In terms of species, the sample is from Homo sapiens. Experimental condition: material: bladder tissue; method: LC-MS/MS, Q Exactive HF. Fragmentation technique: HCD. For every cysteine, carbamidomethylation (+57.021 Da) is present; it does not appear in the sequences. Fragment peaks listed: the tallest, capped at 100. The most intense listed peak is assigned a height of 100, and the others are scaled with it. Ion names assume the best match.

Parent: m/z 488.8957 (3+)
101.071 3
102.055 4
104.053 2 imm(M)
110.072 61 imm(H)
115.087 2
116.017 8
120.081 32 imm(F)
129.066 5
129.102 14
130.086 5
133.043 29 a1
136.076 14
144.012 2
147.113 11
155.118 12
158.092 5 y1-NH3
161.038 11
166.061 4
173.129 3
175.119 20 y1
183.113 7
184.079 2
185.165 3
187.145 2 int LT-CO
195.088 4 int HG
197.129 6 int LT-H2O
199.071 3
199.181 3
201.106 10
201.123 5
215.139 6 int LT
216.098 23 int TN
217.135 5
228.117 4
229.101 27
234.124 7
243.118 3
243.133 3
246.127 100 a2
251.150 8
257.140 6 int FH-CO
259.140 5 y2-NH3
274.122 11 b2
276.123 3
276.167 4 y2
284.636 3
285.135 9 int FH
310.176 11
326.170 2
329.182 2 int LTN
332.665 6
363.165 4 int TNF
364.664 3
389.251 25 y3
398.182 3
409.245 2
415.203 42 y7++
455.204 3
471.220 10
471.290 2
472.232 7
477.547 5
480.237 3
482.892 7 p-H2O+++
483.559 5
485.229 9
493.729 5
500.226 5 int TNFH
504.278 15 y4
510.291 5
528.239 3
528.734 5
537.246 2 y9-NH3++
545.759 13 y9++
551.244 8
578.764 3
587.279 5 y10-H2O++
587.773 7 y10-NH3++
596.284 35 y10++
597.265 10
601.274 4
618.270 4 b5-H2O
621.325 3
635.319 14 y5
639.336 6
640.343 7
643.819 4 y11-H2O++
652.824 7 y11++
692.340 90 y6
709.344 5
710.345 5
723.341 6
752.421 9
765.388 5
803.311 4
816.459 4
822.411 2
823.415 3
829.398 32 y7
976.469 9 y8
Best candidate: CLTNFHGMDLTR
ID confidence: very high
Other contenders: nothing close
Mods: only the fixed ones | Formula: C61H97N19O19S2 | Monoisotopic mass: 1463.6650 Da | Precursor mass error: +0.2 ppm | Backbone bonds with an ion: 11 of 11 | Taxon: Homo sapiens | Neutral mass: 1463.665 Da | Order not fixed by the main ion series: none
Probable second peptide in the scan: IHGCQILETVYK/3 at m/z 487.59, with y1 147.113, b2 251.150, y2 310.176, y3 409.245, y4 510.291, y5 639.336, b6 709.344, y6 752.421